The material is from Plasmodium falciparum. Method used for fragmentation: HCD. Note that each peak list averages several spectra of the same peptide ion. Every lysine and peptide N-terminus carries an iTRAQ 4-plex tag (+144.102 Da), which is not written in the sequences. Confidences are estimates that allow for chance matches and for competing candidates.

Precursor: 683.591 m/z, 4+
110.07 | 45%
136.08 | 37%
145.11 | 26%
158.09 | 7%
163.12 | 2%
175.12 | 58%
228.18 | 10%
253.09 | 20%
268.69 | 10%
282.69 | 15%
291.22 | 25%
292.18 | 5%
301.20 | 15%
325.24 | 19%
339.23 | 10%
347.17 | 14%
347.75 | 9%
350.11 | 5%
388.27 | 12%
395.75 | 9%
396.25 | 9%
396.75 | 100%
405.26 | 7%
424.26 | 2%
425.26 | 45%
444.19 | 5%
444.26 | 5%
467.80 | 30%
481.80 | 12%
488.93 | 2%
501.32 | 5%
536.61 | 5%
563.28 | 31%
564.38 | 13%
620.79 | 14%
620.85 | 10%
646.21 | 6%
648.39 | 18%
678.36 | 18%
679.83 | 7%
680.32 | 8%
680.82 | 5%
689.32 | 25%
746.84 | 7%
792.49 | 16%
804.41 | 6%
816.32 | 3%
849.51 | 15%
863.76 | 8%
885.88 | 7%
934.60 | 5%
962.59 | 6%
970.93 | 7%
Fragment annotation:
110.07: imm. H
136.08: imm. Y
145.11: intact tag
158.09: y(1)-17
175.12: y(1)
253.09: internal-DH
282.69: b(2)^2
292.18: b(1)
339.23: b(3)^2
347.17: y(3)
396.75: b(4)^2
425.26: b(5)^2
444.19: y(4)-17
481.80: b(6)^2
501.32: internal-KID
536.61: b(11)^3
564.38: b(2)
620.85: b(8)^2
678.36: b(9)^2
679.83: y(10)-18^2
680.32: y(10)-18^2 13C
680.82: y(10)-18^2 13C2
792.49: b(4)
849.51: b(5)
934.60: a(6)
962.59: b(6)
Hits:
  FKIDGIYDDHDYNKNNGDR | 99%
PTMs: only the fixed ones
Chemical formula: C111[13C]9H179N32[15N]3O38
Calculated mass: 2730.3363 Da
Backbone bonds with an ion: 11 of 18
Residues whose order the peaks leave open: Y7-D8, H10-D11, Y12-N16, G17-D18